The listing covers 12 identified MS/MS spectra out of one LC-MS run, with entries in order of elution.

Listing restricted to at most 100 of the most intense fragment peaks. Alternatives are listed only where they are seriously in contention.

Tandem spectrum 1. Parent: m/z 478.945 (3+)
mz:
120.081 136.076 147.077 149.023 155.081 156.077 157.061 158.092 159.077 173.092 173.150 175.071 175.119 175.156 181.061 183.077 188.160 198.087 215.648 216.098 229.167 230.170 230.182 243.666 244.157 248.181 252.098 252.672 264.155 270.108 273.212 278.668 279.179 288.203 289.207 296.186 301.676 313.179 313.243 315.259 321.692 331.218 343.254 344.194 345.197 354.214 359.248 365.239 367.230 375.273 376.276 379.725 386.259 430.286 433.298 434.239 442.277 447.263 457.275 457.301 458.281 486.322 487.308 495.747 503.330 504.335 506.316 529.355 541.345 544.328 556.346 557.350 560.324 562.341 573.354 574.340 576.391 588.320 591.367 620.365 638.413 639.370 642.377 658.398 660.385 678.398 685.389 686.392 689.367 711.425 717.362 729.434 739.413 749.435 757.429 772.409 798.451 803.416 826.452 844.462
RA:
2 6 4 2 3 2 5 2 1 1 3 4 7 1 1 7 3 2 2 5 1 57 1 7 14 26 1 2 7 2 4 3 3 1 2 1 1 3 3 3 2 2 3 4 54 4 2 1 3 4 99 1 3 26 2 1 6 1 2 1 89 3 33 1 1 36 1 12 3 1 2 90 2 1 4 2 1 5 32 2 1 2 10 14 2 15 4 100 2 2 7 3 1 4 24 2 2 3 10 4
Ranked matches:
- [+229.1629]-DIVEASSQK[+229.1629] | confident, 99%
Modified residues: a TMT 6/10/11-plex tag on the N-terminus and a TMT 6/10/11-plex tag on K9
Protein match: Cap-specific mRNA (nucleoside-2'-O-)-methyltransferase 1 (CMTR1, Q8N1G2)
Taxon: Homo sapiens
Order not fixed by the main ion series: none
Peak labels:
147.077 → internal-SS-CO
157.061 → internal-SS-H2O
159.077 → internal-AS
175.071 → internal-SS
198.087 → internal-SQ-H2O
216.098 → internal-SQ
230.170 → tag ion
244.157 → y2-NH3²⁺
252.672 → y2²⁺
296.186 → y3²⁺
345.197 → b1
359.248 → y1-NH3
376.276 → y1
430.286 → a2
458.281 → b2
486.322 → y2-H2O
487.308 → y2-NH3
504.335 → y2
529.355 → a3
557.350 → b3
573.354 → y3-H2O
574.340 → y3-NH3
591.367 → y3
658.398 → a4
660.385 → y4-H2O
678.398 → y4
686.392 → b4
729.434 → a5
739.413 → b5-H2O
749.435 → y5
757.429 → b5
826.452 → b6-H2O
844.462 → b6

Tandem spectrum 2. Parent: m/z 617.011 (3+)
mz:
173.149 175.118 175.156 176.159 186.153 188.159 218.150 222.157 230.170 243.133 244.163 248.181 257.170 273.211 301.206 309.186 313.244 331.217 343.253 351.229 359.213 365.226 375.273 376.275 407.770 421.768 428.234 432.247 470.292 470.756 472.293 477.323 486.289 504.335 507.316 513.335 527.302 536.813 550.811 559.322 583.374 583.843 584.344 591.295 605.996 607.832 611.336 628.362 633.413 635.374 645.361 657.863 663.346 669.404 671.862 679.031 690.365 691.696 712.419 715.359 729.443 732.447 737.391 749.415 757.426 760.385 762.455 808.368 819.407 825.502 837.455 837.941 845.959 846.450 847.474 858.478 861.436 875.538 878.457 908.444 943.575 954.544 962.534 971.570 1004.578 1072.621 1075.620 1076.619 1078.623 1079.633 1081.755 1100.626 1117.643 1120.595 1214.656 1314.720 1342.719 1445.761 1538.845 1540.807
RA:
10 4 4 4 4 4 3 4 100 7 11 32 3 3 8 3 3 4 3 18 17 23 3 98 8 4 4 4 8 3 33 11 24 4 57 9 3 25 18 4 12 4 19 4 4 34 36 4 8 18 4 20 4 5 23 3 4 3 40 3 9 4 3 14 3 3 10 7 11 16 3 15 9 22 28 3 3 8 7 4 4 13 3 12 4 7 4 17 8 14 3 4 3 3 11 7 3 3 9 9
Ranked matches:
- [+229.1629]-TRLELEENQMK[+229.1629] | confident, 99%
Modified residues: a TMT 6/10/11-plex tag on the N-terminus and a TMT 6/10/11-plex tag on K11
Protein match: ATP-binding cassette sub-family F member 2 (ABCF2, Q9UG63)
Taxon: Homo sapiens
Order not fixed by the main ion series: L3-E4
Peak labels:
230.170 → tag ion
243.133 → internal-LE
244.163 → b2²⁺
331.217 → b1
365.226 → b4²⁺
376.275 → y1
421.768 → b5²⁺
470.292 → b2-NH3
486.289 → b6²⁺
507.316 → y2
550.811 → b7²⁺
583.374 → b3-NH3
607.832 → b8²⁺
611.336 → precursor-NH3³⁺
635.374 → y3
663.346 → b9-NH3²⁺
671.862 → b9²⁺
712.419 → b4-NH3
729.443 → b4
749.415 → y4
825.502 → b5-NH3
861.436 → y5-NH3
878.457 → y5
943.575 → a6
954.544 → b6-NH3
971.570 → b6
1120.595 → y7
1214.656 → b8
1314.720 → a9
1342.719 → b9
Likely also present: [+229.1629]-EIEGVTK[+229.1629] [z=2] - b2 472.293, y2 477.323, y4 633.413, b5 757.426, y5 762.455, b6 858.478, y6 875.538

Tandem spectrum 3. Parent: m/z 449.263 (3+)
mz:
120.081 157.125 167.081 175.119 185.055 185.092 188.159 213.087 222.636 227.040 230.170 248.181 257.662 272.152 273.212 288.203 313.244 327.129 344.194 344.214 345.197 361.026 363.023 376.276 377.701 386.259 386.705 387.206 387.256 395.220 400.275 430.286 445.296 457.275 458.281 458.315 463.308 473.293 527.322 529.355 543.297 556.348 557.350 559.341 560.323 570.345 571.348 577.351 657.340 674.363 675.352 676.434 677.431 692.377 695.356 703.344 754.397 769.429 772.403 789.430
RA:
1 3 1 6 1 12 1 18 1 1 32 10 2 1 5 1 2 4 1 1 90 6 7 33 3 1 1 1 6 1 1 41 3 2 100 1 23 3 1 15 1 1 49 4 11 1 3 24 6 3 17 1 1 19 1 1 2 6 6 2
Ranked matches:
- [+229.1629]-DLVPDNSK[+229.1629] | confident, 99%
Modified residues: a TMT 6/10/11-plex tag on the N-terminus and a TMT 6/10/11-plex tag on K8
Protein match: RNA transcription, translation and transport factor protein (RTRAF, Q9Y224)
Taxon: Homo sapiens
Order not fixed by the main ion series: none
Peak labels:
185.092 → internal-PD-CO
213.087 → internal-PD
230.170 → tag ion
327.129 → internal-PDN
345.197 → b1
376.276 → y1
386.705 → y5-NH3²⁺
387.206 → y5-NH3²⁺ 13C
395.220 → y5²⁺
430.286 → a2
445.296 → y2-H2O
458.281 → b2
463.308 → y2
529.355 → a3
557.350 → b3
559.341 → y3-H2O
560.323 → y3-NH3
577.351 → y3
674.363 → y4-H2O
675.352 → y4-NH3
692.377 → y4
769.429 → b5
772.403 → y5-NH3
789.430 → y5

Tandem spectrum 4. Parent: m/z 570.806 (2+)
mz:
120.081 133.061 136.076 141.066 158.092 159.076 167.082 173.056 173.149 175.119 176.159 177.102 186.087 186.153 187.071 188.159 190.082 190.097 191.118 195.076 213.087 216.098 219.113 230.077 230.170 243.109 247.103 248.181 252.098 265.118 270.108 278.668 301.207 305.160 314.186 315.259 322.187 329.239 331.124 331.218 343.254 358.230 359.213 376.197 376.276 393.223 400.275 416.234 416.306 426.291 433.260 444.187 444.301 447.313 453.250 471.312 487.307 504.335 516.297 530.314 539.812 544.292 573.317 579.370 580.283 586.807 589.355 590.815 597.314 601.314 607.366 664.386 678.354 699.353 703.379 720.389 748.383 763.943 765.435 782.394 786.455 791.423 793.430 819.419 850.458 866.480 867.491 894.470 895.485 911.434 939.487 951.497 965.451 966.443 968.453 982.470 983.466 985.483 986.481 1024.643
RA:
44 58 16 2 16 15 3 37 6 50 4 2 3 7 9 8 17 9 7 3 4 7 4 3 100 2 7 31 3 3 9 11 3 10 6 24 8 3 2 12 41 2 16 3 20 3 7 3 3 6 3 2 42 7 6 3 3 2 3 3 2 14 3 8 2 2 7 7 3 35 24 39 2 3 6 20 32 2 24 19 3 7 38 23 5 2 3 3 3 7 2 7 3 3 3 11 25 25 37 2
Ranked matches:
- [+229.1629]-EGQGFAFR | confident, 99%
Modified residues: a TMT 6/10/11-plex tag on the N-terminus
Protein match: Thyroid transcription factor 1-associated protein 26 (CCDC59, Q9P031)
Taxon: Homo sapiens
Order not fixed by the main ion series: none
Peak labels:
120.081 → imm. F
158.092 → y1-NH3
175.119 → y1
230.170 → tag ion
243.109 → internal-GQG
305.160 → y2-NH3
322.187 → y2
331.218 → a1
359.213 → b1
376.197 → y3-NH3
393.223 → y3
416.234 → b2
516.297 → a3
544.292 → b3
573.317 → a4
580.283 → y5-NH3
597.314 → y5
601.314 → b4
720.389 → a5
748.383 → b5
782.394 → y7
791.423 → a6
819.419 → b6

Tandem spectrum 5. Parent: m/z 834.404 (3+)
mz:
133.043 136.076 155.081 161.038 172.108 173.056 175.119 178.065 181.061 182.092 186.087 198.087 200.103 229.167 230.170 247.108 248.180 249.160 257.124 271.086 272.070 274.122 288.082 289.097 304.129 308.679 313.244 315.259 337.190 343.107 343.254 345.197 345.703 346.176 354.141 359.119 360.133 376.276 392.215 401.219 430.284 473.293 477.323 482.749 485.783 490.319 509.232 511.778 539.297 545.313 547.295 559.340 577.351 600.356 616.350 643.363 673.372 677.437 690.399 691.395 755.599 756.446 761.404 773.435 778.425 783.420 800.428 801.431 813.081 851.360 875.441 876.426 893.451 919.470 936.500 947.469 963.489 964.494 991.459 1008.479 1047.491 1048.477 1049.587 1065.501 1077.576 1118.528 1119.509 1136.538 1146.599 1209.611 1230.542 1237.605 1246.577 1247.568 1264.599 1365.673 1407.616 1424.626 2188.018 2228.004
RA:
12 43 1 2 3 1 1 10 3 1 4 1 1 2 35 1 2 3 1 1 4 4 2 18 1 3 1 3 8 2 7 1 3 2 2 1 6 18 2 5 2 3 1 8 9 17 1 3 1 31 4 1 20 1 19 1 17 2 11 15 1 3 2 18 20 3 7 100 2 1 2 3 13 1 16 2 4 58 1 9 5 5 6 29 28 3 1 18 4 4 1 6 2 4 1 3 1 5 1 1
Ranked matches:
- [+229.1629]-LSDAGQYLC[+57.0215]QAGDDSNSNK[+229.1629] | confident, 99%
Modified residues: a TMT 6/10/11-plex tag on the N-terminus, carbamidomethylation on C9 and a TMT 6/10/11-plex tag on K19
Protein match: Polymeric immunoglobulin receptor (PIGR, P01833)
Taxon: Homo sapiens
Order not fixed by the main ion series: none
Peak labels:
133.043 → imm. C(cam)
136.076 → imm. Y
172.108 → internal-QA-CO
173.056 → internal-GD
186.087 → internal-GQ
200.103 → internal-QA
230.170 → tag ion
257.124 → internal-AGQ
274.122 → internal-LC[+57.0215]
288.082 → internal-GDD
289.097 → internal-C[+57.0215]Q
315.259 → a1
343.254 → b1
359.119 → internal-AGDD
360.133 → internal-C[+57.0215]QA
376.276 → y1
430.284 → b2
473.293 → y2-NH3
490.319 → y2
545.313 → b3
559.340 → y3-H2O
577.351 → y3
616.350 → b4
673.372 → b5
691.395 → y4
761.404 → y5-NH3
773.435 → a6
778.425 → y5
783.420 → b6-H2O
801.431 → b6
875.441 → y6-H2O
876.426 → y6-NH3
893.451 → y6
936.500 → a7
947.469 → b7-NH3
964.494 → b7
991.459 → y7-NH3
1008.479 → y7
1047.491 → y8-H2O
1048.477 → y8-NH3
1049.587 → a8
1065.501 → y8
1077.576 → b8
1118.528 → y9-H2O
1119.509 → y9-NH3
1136.538 → y9
1209.611 → a9
1237.605 → b9
1246.577 → y10-H2O
1247.568 → y10-NH3
1264.599 → y10
1365.673 → b10
1424.626 → y11

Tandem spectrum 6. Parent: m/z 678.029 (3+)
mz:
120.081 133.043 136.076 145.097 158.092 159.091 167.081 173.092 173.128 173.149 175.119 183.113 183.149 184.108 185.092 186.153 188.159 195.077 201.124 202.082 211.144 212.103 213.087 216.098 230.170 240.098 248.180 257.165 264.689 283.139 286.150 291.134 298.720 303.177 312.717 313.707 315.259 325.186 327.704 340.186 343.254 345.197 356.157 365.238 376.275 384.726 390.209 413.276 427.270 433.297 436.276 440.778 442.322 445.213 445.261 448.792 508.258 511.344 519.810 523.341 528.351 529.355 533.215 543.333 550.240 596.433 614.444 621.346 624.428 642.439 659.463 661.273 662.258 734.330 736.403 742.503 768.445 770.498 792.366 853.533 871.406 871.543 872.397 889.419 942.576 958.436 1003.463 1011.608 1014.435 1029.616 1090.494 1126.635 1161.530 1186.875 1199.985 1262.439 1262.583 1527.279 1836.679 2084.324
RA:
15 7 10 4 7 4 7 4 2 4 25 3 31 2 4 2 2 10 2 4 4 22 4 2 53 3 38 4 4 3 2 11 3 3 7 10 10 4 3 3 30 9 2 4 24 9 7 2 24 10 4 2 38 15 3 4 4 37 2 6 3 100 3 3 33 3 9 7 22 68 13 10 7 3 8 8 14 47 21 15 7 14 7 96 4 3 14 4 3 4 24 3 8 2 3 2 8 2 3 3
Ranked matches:
- [+229.1629]-IVSLQTASNPIEC[+57.0215]SQR | confident, 99%
Modified residues: a TMT 6/10/11-plex tag on the N-terminus and carbamidomethylation on C13
Protein match: Nuclear factor of activated T-cells, cytoplasmic 2 (NFATC2, Q13469)
Taxon: Homo sapiens
Order not fixed by the main ion series: I11-E12
Peak labels:
133.043 → imm. C(cam)
145.097 → internal-TA-CO
158.092 → y1-NH3
173.092 → internal-TA
173.128 → internal-SL-CO
175.119 → y1
183.113 → internal-SL-H2O
183.149 → internal-PI-CO
184.108 → internal-NP-CO
201.124 → internal-SL
202.082 → internal-SN
211.144 → internal-PI
212.103 → internal-NP
216.098 → internal-SQ
230.170 → tag ion
286.150 → y2-NH3
303.177 → y2
315.259 → a1
325.186 → internal-NPI
340.186 → internal-PIE
343.254 → b1
390.209 → y3
442.322 → b2
445.213 → y7²⁺
511.344 → b3-H2O
529.355 → b3
533.215 → y4-NH3
550.240 → y4
614.444 → a4
624.428 → b4-H2O
642.439 → b4
661.273 → y5-H2O
662.258 → y5-NH3
742.503 → a5
770.498 → b5
792.366 → y6
853.533 → b6-H2O
871.406 → y7-H2O
871.543 → b6
872.397 → y7-NH3
889.419 → y7
942.576 → b7
1003.463 → y8
1011.608 → b8-H2O
1029.616 → b8
1090.494 → y9
1126.635 → b9-NH3
1161.530 → y10
1262.583 → y11

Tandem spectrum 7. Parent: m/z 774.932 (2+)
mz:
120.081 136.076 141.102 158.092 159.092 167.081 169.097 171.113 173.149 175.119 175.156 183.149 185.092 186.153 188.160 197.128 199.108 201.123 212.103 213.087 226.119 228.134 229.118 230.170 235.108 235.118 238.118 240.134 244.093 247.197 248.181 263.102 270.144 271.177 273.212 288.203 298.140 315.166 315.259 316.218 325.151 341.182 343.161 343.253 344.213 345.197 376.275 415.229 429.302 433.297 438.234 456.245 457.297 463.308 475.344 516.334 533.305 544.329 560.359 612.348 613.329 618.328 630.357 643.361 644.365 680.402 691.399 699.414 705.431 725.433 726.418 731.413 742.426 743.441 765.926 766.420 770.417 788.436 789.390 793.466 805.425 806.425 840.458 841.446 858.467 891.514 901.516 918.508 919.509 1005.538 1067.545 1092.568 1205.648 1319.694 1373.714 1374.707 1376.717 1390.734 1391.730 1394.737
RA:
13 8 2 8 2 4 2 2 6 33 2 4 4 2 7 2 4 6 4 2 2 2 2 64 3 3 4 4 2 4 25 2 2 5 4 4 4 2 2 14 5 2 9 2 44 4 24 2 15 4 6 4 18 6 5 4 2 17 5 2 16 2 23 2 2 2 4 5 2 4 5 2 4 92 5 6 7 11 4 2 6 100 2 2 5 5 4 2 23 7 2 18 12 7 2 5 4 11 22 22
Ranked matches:
- [+229.1629]-NLSFDIPTGSLR | confident, 99%
Modified residues: a TMT 6/10/11-plex tag on the N-terminus
Protein match: Intermembrane lipid transfer protein VPS13D (VPS13D, Q5THJ4)
Taxon: Homo sapiens
Order not fixed by the main ion series: T8-S10
Peak labels:
120.081 → imm. F
158.092 → y1-NH3
171.113 → internal-PT-CO
175.119 → y1
199.108 → internal-PT
201.123 → internal-LS
229.118 → internal-DI
230.170 → tag ion
235.108 → internal-SF
263.102 → internal-FD
271.177 → y2-NH3
288.203 → y2
316.218 → a1
343.161 → internal-PTGS
344.213 → b1
415.229 → y4-NH3
429.302 → a2
456.245 → internal-PTGSL
457.297 → b2
516.334 → a3
533.305 → y5
544.329 → b3
612.348 → y6-H2O
613.329 → y6-NH3
630.357 → y6
691.399 → b4
725.433 → y7-H2O
726.418 → y7-NH3
743.441 → y7
765.926 → precursor-H2O²⁺
766.420 → precursor-NH3²⁺
789.390 → b5-NH3
806.425 → b5
840.458 → y8-H2O
841.446 → y8-NH3
858.467 → y8
891.514 → a6
919.509 → b6
1005.538 → y9
1092.568 → y10
1205.648 → y11

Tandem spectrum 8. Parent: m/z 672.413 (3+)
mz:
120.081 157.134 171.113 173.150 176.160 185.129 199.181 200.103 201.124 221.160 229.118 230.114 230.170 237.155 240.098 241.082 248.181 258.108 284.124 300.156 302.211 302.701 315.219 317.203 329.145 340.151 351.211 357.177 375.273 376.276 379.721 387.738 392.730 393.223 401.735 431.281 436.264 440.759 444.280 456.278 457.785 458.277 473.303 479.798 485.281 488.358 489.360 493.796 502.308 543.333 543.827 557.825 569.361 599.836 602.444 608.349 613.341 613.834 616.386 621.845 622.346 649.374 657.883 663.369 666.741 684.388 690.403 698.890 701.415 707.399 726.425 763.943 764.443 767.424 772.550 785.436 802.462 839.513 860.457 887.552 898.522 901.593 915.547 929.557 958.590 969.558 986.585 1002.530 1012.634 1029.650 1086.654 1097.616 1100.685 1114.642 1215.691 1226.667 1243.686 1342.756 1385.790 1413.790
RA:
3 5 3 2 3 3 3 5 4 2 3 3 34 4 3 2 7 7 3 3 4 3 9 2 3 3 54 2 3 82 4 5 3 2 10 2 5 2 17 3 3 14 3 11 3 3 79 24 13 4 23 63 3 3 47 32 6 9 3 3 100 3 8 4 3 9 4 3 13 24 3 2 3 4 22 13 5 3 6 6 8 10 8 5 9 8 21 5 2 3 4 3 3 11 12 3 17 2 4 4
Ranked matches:
- [+229.1629]-SRLDTLAQEVALLK[+229.1629] | confident, 99%
Modified residues: a TMT 6/10/11-plex tag on the N-terminus and a TMT 6/10/11-plex tag on K14
Protein match: Tetranectin (CLEC3B, P05452)
Taxon: Homo sapiens
Order not fixed by the main ion series: L3-D4
Peak labels:
157.134 → internal-LA-CO
171.113 → internal-VA
185.129 → internal-LA
200.103 → internal-AQ
201.124 → internal-LD-CO
229.118 → internal-LD
230.114 → internal-QE-CO
230.170 → tag ion
237.155 → b2²⁺
240.098 → internal-QE-H2O
258.108 → internal-QE
300.156 → internal-EVA
317.203 → b1
329.145 → internal-AQE
351.211 → b4²⁺
357.177 → internal-QEV
376.276 → y1
392.730 → b5-H2O²⁺
393.223 → b5-NH3²⁺
401.735 → b5²⁺
456.278 → b2-NH3
458.277 → b6²⁺
473.303 → b2
485.281 → b7-NH3²⁺
489.360 → y2
493.796 → b7²⁺
557.825 → b8²⁺
569.361 → b3-NH3
602.444 → y3
613.341 → b9-H2O²⁺
613.834 → b9-NH3²⁺
622.346 → b9²⁺
663.369 → b10-NH3²⁺
666.741 → precursor-NH3³⁺
684.388 → b4-NH3
698.890 → b11-NH3²⁺
701.415 → b4
707.399 → b11²⁺
763.943 → b12²⁺
764.443 → b12²⁺ 13C
772.550 → y5
785.436 → b5-NH3
802.462 → b5
887.552 → a6
898.522 → b6-NH3
901.593 → y6
915.547 → b6
958.590 → a7
969.558 → b7-NH3
986.585 → b7
1012.634 → y7-NH3
1029.650 → y7
1086.654 → a8
1097.616 → b8-NH3
1100.685 → y8
1114.642 → b8
1215.691 → a9
1226.667 → b9-NH3
1243.686 → b9
1342.756 → b10
1385.790 → a11
1413.790 → b11

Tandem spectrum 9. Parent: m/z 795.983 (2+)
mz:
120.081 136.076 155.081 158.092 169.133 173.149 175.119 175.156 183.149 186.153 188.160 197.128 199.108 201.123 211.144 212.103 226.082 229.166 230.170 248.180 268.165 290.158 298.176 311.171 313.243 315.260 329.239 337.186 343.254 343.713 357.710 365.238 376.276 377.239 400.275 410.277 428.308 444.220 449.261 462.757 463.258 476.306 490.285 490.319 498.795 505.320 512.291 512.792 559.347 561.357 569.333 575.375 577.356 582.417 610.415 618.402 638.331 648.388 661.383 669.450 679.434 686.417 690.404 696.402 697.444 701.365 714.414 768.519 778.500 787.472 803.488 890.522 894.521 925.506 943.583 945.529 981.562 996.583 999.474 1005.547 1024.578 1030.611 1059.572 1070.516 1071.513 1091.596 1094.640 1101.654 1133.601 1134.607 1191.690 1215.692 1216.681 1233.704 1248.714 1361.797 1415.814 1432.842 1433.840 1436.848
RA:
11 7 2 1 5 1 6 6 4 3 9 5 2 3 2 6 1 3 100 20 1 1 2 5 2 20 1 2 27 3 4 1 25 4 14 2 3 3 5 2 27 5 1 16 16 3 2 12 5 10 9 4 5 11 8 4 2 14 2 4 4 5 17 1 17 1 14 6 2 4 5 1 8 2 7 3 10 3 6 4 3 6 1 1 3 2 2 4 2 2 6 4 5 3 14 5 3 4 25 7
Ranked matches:
- [+229.1629]-LGPLSVFSANK[+229.1629] | confident, 99%
Modified residues: a TMT 6/10/11-plex tag on the N-terminus and a TMT 6/10/11-plex tag on K11
Protein match: Rhophilin-2 (RHPN2, Q8IUC4)
Taxon: Homo sapiens
Order not fixed by the main ion series: V6-F7
Peak labels:
120.081 → imm. F
230.170 → tag ion
268.165 → internal-GPL
298.176 → internal-PLS
315.260 → a1
343.254 → b1
376.276 → y1
400.275 → b2
490.319 → y2
561.357 → y3
582.417 → a4
610.415 → b4
648.388 → y4
669.450 → a5
679.434 → b5-H2O
697.444 → b5
778.500 → b6-H2O
787.472 → precursor-NH3²⁺
894.521 → y6
943.583 → b7
981.562 → y7
1030.611 → b8
1094.640 → y8
1101.654 → b9
1191.690 → y9
1215.692 → b10
1248.714 → y10

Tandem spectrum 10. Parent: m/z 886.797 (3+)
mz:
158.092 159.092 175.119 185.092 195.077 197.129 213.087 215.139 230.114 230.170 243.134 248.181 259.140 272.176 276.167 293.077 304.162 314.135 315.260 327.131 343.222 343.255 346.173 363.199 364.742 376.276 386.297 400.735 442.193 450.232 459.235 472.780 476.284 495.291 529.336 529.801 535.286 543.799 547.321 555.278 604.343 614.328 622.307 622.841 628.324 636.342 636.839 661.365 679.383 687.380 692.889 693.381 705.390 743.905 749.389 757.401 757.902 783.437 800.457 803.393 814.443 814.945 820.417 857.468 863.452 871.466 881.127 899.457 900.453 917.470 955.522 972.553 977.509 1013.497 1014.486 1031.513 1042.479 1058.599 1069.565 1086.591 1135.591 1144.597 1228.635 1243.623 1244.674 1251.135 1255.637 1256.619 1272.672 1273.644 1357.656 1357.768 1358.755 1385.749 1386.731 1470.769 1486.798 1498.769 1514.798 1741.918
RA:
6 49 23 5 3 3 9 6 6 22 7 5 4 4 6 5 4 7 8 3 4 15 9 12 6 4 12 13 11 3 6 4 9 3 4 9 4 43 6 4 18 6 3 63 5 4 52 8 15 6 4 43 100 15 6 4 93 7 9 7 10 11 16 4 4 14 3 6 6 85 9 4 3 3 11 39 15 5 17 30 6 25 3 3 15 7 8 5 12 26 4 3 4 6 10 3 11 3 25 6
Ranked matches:
- [+229.1629]-IWRDTANWLEINPDTGAISTR | confident, 99%
Modified residues: a TMT 6/10/11-plex tag on the N-terminus
Protein match: Cadherin-1 (CDH1, P12830)
Taxon: Homo sapiens
Order not fixed by the main ion series: T5-A6
Peak labels:
158.092 → y1-NH3
159.092 → imm. W
175.119 → y1
185.092 → internal-PD-CO
213.087 → internal-PD
215.139 → internal-LE-CO
230.114 → internal-TGA
230.170 → tag ion
243.134 → internal-LE
259.140 → y2-NH3
276.167 → y2
314.135 → internal-PDT
315.260 → a1
327.131 → internal-NPD
343.222 → b3²⁺
343.255 → b1
346.173 → y3-NH3
363.199 → y3
400.735 → b4²⁺
442.193 → internal-PDTGA
450.232 → y9-H2O²⁺
459.235 → y9²⁺
476.284 → y4
529.336 → b2
535.286 → b7-NH3²⁺
543.799 → b7²⁺
547.321 → y5
555.278 → internal-PDTGAI
604.343 → y6
628.324 → b8-NH3²⁺
636.839 → b8²⁺
687.380 → y7-H2O
693.381 → b9²⁺
705.390 → y7
749.389 → b10-NH3²⁺
757.902 → b10²⁺
783.437 → b4-NH3
800.457 → b4
803.393 → y8-NH3
814.443 → b11²⁺
814.945 → b11²⁺ 13C
820.417 → y8
871.466 → b12²⁺
881.127 → precursor-NH3³⁺
899.457 → y9-H2O
900.453 → y9-H2O 13C
917.470 → y9
955.522 → b6-NH3
972.553 → b6
977.509 → b14²⁺
1013.497 → y10-H2O
1014.486 → y10-NH3
1031.513 → y10
1058.599 → a7
1069.565 → b7-NH3
1086.591 → b7
1144.597 → y11
1244.674 → a8
1255.637 → b8-NH3
1256.619 → y12-NH3
1272.672 → b8
1273.644 → y12
1357.768 → a9
1385.749 → b9
1386.731 → y13
1486.798 → a10
1514.798 → b10
1741.918 → b12

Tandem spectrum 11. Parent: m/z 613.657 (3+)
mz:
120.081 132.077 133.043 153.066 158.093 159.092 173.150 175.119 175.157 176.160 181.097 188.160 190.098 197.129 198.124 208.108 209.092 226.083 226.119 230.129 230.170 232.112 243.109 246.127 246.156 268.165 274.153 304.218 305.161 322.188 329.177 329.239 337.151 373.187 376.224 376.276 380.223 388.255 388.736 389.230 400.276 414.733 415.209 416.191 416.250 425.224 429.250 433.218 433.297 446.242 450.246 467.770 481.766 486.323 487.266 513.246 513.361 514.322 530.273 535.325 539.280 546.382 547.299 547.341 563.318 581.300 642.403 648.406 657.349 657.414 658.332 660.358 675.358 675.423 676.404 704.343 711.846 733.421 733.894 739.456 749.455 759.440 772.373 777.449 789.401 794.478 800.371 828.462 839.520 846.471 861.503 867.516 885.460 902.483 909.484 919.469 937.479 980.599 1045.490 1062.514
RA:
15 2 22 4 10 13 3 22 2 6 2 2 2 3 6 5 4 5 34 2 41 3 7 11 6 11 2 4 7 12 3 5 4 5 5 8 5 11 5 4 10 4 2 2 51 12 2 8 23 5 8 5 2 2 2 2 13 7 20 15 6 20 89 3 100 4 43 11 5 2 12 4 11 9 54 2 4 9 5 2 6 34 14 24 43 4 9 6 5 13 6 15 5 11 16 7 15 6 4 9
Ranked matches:
- [+229.1629]-WFLTC[+57.0215]INQPQFR | confident, 99%
Modified residues: a TMT 6/10/11-plex tag on the N-terminus and carbamidomethylation on C5
Protein match: Elongation factor 1-gamma (EEF1G, P26641)
Taxon: Homo sapiens
Order not fixed by the main ion series: none
Peak labels:
120.081 → imm. F
133.043 → imm. C(cam)
158.093 → y1-NH3
159.092 → imm. W
175.119 → y1
198.124 → internal-QP-CO
226.119 → internal-QP
230.170 → tag ion
243.109 → internal-NQ
274.153 → y4²⁺
305.161 → y2-NH3
322.188 → y2
373.187 → internal-PQF
388.255 → a1
416.250 → b1
433.218 → y3-NH3
450.246 → y3
530.273 → y4-NH3
535.325 → a2
547.299 → y4
563.318 → b2
648.406 → a3
658.332 → y5-NH3
675.358 → y5
676.404 → b3
749.455 → a4
759.440 → b4-H2O
772.373 → y6-NH3
777.449 → b4
789.401 → y6
885.460 → y7-NH3
902.483 → y7
909.484 → a5
919.469 → b5-H2O
937.479 → b5
1045.490 → y8-NH3
1062.514 → y8
Likely also present: [+229.1629]-VALEPQLWELGK[+229.1629] [z=3] - y1 376.276, b2 400.276, y2 433.297, b3 513.361, y3 546.382, b4 642.403, y4 675.423, b5 739.456, y5 861.503, b6 867.516, b7 980.599

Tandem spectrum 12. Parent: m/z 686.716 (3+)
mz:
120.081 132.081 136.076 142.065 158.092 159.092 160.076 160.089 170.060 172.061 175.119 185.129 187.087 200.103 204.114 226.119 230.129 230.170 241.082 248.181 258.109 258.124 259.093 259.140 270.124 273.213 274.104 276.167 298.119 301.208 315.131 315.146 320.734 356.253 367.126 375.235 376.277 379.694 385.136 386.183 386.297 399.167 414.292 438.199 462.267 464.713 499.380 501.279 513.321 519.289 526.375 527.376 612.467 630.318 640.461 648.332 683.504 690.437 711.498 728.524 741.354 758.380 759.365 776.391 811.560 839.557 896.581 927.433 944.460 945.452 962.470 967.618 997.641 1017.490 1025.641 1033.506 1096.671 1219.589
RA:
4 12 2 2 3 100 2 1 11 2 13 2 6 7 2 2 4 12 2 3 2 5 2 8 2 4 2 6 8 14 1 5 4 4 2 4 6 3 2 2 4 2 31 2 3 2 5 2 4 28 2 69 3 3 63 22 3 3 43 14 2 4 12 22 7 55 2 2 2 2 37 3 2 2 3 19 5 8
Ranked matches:
- [+229.1629]-ALLLAQWAWQEGSVTR | confident, 99%
Modified residues: a TMT 6/10/11-plex tag on the N-terminus
Protein match: Transducin beta-like protein 3 (TBL3, Q12788)
Taxon: Homo sapiens
Order not fixed by the main ion series: none
Peak labels:
158.092 → y1-NH3
159.092 → imm. W
175.119 → y1
185.129 → internal-LA
200.103 → internal-AQ
230.129 → internal-WA-CO
230.170 → tag ion
258.109 → internal-QE
258.124 → internal-WA
259.140 → y2-NH3
273.213 → a1
274.104 → internal-EGS
276.167 → y2
301.208 → b1
315.131 → internal-QEG
315.146 → internal-QW
375.235 → y3
379.694 → y7-H2O²⁺
386.183 → internal-AQW
386.297 → a2
414.292 → b2
462.267 → y4
499.380 → a3
501.279 → y5-H2O
519.289 → y5
527.376 → b3
612.467 → a4
630.318 → y6-H2O
640.461 → b4
648.332 → y6
683.504 → a5
711.498 → b5
758.380 → y7-H2O
759.365 → y7-NH3
776.391 → y7
811.560 → a6
839.557 → b6
944.460 → y8-H2O
945.452 → y8-NH3
962.470 → y8
997.641 → a7
1025.641 → b7
1033.506 → y9
1096.671 → b8
1219.589 → y10

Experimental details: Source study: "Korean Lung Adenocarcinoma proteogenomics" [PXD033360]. The sample was sourced from Homo sapiens. Experimental condition: material: lung tissue; clinical group: never-smoker lung adenocarcinoma without EGFR or ALK alteration; extract: tryptic peptides, high-pH reversed-phase fraction, global proteome; fraction: 9. Peptides were generated by digestion with trypsin. Mass spectrometer: Q Exactive. Fragmentation method: HCD.